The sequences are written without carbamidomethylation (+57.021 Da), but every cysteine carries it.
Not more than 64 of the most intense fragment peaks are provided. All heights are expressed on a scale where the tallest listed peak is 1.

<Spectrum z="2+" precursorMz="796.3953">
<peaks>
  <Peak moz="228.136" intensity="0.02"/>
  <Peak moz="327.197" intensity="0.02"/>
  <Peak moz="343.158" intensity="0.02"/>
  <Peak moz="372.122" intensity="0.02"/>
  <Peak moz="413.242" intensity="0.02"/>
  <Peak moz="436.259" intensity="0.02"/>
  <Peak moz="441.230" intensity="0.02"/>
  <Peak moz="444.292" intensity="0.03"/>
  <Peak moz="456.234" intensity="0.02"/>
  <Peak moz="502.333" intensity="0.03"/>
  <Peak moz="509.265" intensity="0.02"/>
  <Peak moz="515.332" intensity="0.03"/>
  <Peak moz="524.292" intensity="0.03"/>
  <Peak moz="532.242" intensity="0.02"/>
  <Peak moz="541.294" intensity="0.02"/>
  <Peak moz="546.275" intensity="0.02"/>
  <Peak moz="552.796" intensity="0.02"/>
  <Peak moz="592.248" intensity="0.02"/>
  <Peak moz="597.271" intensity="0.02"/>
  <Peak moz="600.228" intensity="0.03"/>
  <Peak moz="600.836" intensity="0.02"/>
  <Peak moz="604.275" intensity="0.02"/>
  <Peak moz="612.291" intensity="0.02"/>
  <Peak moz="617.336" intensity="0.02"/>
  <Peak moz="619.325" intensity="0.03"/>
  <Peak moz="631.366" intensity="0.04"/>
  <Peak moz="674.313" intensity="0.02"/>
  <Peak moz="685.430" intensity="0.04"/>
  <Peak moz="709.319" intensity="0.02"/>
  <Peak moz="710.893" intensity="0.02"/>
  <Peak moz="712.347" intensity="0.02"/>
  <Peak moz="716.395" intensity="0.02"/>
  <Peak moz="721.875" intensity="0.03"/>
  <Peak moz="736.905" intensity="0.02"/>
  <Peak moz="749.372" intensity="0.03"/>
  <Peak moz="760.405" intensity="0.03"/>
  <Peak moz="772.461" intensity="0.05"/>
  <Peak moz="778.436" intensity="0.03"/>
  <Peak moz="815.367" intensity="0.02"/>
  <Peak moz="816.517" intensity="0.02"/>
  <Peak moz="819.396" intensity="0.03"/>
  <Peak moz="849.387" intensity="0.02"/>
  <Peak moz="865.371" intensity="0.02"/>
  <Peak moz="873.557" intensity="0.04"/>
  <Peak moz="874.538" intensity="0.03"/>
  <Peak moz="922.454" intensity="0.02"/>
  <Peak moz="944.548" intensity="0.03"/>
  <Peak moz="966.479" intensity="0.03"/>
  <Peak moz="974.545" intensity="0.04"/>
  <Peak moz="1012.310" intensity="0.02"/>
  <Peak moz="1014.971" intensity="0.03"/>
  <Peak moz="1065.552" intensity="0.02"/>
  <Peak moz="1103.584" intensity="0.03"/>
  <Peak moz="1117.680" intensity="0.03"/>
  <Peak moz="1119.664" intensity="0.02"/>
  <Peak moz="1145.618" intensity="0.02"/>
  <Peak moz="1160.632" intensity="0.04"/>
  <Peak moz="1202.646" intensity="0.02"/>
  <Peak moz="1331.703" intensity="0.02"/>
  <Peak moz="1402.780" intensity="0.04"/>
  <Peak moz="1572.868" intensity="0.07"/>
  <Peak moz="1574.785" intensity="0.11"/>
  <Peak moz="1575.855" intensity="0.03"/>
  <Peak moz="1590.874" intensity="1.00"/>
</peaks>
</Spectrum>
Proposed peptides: {"EMEVEK[hydroxyisobutyryl]EELELK": "40%"}
Observed mass: 1590.776 Da
Fragment matches: 372.122 b3-H2O; 502.333 y4; 600.228 b5-H2O; 631.366 y5; 760.405 y6; 974.545 y7; 1103.584 y8; 1202.646 y9; 1331.703 y10

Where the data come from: The origin of the sample is Mus musculus. Kidney tissue ground in liquid nitrogen and lysed in 8 M urea with deacetylase inhibitors (NAM, TSA). Proteins reduced with DTT, alkylated with iodoacetamide and digested with trypsin. Lactyl-lysine peptides enriched, analysed by LC-MS/MS on a timsTOF Pro. Sample conditions: material: kidney. The digestion used trypsin. Measured on timsTOF Pro. Processing: isotope clusters collapsed and converted to charge 1; other peaks left as measured.